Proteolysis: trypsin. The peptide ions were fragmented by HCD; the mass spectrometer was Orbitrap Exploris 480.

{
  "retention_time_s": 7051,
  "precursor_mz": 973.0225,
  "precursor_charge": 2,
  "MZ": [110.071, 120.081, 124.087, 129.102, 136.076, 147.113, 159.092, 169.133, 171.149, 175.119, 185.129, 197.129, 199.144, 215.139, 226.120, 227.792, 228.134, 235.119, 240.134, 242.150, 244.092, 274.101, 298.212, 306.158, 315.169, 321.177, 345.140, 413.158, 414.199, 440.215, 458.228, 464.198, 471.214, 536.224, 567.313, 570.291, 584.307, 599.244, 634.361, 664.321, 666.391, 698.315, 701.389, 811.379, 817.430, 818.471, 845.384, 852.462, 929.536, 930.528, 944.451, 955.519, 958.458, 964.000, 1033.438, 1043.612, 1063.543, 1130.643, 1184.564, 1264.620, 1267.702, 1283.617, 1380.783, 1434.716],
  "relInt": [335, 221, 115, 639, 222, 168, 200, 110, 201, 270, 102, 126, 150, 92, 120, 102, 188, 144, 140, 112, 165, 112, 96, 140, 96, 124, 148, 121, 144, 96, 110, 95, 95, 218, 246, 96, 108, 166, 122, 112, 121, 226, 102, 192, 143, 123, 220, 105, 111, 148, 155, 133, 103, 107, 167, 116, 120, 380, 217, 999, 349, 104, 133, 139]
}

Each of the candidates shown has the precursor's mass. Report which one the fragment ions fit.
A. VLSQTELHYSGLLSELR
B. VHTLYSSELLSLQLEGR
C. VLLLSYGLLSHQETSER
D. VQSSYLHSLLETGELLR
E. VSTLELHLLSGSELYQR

Choice D (VQSSYLHSLLETGELLR). b and y ions matched to peaks: 1 for A, 1 for B, 1 for C, 9 for D and 1 for E.

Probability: 0.99
Assigned peaks: imm H at 110.071; imm Y at 136.076; y1 at 175.119; b2 at 228.134; b3 at 315.169; y11++ at 634.361; y8 at 930.528; y9 at 1043.612; y10 at 1130.643; y11 at 1267.702; y12 at 1380.783